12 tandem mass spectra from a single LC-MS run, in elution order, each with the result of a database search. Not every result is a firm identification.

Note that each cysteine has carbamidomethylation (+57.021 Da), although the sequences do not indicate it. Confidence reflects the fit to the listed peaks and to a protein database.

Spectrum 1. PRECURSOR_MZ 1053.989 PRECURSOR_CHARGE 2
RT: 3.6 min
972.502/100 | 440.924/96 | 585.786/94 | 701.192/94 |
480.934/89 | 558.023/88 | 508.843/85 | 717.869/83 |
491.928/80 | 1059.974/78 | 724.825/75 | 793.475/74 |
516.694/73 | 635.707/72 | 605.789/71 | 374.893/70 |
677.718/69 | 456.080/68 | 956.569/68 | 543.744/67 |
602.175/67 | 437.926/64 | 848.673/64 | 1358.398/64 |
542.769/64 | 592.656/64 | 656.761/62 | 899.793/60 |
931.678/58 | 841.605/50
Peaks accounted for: no ion series assigned
Possible sequences: unassigned

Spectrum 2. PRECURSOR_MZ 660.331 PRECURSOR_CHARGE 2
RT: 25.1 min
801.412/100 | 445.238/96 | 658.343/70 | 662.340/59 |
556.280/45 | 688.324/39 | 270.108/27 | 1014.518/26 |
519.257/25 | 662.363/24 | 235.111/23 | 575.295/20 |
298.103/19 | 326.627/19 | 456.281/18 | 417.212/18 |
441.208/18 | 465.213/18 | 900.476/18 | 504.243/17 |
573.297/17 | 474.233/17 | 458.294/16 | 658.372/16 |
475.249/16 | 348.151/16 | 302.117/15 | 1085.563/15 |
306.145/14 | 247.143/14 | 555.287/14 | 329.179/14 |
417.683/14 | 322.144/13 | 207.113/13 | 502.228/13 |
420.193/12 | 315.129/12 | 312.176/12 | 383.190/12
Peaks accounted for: 445.238 = y_5, 573.297 = y_6, 688.324 = y_7, 801.412 = y_8, 900.476 = y_9, 1014.518 = y_10, 1085.563 = y_11, 235.111 = b_2, 306.145 = b_3, 420.193 = b_4, 519.257 = b_5, 555.287 = y_6-H2O, 556.280 = y_6-NH3, 502.228 = b_5-NH3, 207.113 = a_2
Possible sequences:
1. YAANVIDQPGGSK (99%)

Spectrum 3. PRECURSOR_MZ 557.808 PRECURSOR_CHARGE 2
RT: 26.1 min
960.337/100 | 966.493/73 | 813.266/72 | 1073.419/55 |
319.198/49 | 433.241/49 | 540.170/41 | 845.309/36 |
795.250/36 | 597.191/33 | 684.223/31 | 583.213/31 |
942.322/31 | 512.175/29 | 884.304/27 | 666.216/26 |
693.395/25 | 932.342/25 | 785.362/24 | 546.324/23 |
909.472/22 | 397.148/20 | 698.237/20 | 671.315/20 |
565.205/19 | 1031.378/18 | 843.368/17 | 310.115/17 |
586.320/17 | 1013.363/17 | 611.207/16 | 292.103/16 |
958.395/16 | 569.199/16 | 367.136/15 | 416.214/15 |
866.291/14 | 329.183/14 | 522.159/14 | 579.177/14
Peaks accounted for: 586.320 = y_5, 329.183 = b_3, 416.214 = b_4
Possible sequences:
1. LQSSIPEVNK (50%)
2. other (50%)

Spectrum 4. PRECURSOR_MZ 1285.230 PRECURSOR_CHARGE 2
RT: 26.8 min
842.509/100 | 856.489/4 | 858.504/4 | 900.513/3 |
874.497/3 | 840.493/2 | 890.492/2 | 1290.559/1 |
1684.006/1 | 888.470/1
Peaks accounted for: no ion series assigned
Possible sequences: unidentified

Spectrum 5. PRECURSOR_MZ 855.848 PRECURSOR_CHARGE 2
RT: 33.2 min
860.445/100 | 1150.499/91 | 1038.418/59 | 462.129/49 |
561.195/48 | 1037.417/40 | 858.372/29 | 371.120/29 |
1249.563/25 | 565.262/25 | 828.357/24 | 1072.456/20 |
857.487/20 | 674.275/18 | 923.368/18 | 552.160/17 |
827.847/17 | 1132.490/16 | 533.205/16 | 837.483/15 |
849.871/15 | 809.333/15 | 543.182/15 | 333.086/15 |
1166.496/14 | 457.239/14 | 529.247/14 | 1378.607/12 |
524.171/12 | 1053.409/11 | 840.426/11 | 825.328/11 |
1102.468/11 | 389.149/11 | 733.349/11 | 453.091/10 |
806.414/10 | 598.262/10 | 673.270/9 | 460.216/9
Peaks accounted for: no ion series assigned
Possible sequences: unidentified

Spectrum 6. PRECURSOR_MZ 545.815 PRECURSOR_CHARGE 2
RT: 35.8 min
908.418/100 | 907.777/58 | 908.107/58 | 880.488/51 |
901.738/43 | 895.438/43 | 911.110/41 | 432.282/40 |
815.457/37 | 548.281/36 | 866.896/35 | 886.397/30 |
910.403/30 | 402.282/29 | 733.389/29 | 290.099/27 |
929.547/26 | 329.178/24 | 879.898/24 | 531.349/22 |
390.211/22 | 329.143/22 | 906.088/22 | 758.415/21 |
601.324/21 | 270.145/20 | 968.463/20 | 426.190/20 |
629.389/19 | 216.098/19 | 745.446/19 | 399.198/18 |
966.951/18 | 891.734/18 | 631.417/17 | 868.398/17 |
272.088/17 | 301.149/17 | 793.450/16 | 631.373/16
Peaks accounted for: no ion series assigned
Possible sequences: none found

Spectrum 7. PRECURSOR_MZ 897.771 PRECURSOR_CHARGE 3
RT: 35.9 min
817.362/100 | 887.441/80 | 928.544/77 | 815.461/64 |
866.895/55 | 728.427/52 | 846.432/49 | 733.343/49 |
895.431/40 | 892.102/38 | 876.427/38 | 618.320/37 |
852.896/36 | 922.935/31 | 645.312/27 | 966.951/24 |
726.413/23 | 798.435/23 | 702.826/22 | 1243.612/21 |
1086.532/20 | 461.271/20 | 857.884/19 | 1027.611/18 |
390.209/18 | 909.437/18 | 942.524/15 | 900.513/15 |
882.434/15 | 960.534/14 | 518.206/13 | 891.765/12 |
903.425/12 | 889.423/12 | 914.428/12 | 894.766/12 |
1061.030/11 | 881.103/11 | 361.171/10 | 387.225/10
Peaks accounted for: no ion series assigned
Possible sequences: no reliable match

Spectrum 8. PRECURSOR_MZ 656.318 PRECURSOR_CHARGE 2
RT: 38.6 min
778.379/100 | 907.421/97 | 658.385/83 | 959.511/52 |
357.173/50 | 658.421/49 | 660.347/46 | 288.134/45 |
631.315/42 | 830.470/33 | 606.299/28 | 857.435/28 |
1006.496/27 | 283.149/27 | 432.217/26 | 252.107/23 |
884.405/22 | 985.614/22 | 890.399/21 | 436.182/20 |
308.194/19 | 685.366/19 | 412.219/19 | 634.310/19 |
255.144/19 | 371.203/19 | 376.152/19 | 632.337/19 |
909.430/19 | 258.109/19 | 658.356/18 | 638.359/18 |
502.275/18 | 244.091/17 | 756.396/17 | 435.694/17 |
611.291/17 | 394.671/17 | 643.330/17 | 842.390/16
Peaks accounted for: 502.275 = y_4, 631.315 = y_5, 778.379 = y_6, 907.421 = y_7, 1006.496 = y_8, 371.203 = y_3-NH3, 890.399 = y_7-NH3, 288.134 = b_3-H2O
Possible sequences:
1. GTFVEFENNVR (98%)

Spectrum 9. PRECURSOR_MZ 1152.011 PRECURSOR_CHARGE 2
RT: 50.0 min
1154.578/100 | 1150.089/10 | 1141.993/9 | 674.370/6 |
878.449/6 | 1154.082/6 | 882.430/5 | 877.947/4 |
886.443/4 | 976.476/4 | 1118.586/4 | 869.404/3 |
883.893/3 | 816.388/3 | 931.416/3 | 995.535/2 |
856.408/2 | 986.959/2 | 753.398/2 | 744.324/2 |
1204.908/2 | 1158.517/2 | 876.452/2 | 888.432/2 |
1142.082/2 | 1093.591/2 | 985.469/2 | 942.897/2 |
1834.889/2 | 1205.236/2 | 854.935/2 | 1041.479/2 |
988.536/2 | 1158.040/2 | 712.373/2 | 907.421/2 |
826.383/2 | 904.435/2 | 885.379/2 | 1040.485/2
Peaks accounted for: 744.324 = y_7, 985.469 = y_9, 942.897 = y_17++, 816.388 = b_7, 931.416 = b_8
Possible sequences:
1. FASLYSFDSGNEQIDDNAGPR (85%)
2. other (15%)

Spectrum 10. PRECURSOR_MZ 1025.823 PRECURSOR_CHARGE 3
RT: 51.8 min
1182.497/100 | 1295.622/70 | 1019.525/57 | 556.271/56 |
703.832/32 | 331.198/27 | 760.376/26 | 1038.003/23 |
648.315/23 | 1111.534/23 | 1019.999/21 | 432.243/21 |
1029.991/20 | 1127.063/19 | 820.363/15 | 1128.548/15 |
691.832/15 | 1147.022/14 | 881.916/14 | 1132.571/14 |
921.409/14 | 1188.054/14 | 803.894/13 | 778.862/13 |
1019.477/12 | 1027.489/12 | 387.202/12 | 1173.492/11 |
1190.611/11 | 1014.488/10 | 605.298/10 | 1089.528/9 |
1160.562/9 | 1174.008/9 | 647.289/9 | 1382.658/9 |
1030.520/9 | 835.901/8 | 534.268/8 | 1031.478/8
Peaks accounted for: 331.198 = y_3, 432.243 = y_4, 1014.488 = y_9, 1111.534 = y_10, 556.271 = y_10++, 1295.622 = y_12, 648.315 = y_12++, 1382.658 = y_13, 691.832 = y_13++, 778.862 = y_15++, 1128.548 = y_22++, 820.363 = b_8, 921.409 = b_9
Possible sequences:
1. TSTDSSQLTSVDALLSSSPSPPQNNETPSK (90%)

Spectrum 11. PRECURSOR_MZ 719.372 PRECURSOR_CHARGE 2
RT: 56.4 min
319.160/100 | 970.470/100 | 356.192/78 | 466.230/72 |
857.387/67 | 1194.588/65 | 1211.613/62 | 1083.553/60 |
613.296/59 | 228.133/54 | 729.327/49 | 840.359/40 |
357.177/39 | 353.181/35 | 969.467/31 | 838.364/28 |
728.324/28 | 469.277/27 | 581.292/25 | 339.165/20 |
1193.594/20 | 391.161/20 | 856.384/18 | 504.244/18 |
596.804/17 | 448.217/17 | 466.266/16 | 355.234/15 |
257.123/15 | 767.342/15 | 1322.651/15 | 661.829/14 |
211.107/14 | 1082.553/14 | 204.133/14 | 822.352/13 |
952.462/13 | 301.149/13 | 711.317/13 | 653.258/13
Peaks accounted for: no ion series assigned
Possible sequences: unassigned

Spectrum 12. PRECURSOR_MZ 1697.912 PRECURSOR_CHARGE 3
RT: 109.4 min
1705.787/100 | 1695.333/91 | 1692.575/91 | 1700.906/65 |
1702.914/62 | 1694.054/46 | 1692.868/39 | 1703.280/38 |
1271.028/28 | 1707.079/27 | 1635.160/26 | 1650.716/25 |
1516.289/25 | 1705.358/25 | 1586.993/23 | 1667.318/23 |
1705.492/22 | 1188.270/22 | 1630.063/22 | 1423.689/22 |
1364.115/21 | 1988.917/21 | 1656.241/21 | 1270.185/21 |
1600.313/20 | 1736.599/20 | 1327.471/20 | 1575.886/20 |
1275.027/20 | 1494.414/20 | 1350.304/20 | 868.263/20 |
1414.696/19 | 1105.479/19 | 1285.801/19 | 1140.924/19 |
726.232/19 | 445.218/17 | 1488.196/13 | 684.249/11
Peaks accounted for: no ion series assigned
Possible sequences: unassigned

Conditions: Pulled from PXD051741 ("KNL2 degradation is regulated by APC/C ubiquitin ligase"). Sample organism: Arabidopsis thaliana. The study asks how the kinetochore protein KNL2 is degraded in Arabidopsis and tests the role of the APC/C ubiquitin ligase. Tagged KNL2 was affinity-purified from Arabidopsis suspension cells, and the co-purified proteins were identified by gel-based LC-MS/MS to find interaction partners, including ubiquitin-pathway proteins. GS-tagged KNL2 was affinity-purified on IgG magnetic beads from PSB-D cell extracts, separated by SDS-PAGE, and the gel lanes were sliced and digested in-gel with trypsin. Peptides were run on a C18 nanoLC coupled to a maXis plus UHR-QTOF with DDA and CID. The digestion used trypsin. Spectrometer: maXis.